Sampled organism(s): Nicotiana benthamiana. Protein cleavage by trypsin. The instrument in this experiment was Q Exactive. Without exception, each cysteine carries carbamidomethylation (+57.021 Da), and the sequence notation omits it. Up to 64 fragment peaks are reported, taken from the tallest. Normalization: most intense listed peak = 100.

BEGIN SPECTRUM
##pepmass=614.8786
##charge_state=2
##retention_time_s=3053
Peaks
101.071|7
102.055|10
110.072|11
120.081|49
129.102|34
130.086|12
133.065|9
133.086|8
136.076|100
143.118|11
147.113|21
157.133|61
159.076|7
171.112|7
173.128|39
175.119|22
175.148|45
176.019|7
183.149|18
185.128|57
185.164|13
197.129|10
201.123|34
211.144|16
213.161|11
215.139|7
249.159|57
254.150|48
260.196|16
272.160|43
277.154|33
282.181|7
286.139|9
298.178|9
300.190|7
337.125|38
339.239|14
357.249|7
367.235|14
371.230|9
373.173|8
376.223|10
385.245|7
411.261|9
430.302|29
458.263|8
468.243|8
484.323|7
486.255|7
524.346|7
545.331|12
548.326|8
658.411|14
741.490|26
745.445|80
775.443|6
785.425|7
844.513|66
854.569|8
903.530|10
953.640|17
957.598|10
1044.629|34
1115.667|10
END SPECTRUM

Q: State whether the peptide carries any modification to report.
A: No.

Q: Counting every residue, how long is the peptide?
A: 12 amino acid residues.

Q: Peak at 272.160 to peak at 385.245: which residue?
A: Observed 113.085, residue mass 113.084, matched to leucine or isoleucine (L/I).

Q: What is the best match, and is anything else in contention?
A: {"LASLVSLDGILK": 0.99}

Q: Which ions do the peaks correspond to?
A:
| m/z | ion |
|---|---|
| 147.11 | y1 |
| 260.20 | y2 |
| 430.30 | y4 |
| 545.33 | y5 |
| 658.41 | y6 |
| 745.45 | y7 |
| 844.51 | y8 |
| 957.60 | y9 |
| 1044.63 | y10 |
| 1115.67 | y11 |
| 185.13 | b2 |
| 272.16 | b3 |
| 385.25 | b4 |
| 129.10 | y1-18 |
| 130.09 | y1-17 |
| 254.15 | b3-18 |
| 367.24 | b4-18 |
| 157.13 | a2 |
| 357.25 | a4 |
| 282.18 | SLV-18 internal |
| 286.14 | LDG internal |
| 300.19 | SLV internal |
| 371.23 | ASLV internal |
| 373.17 | SLDG internal |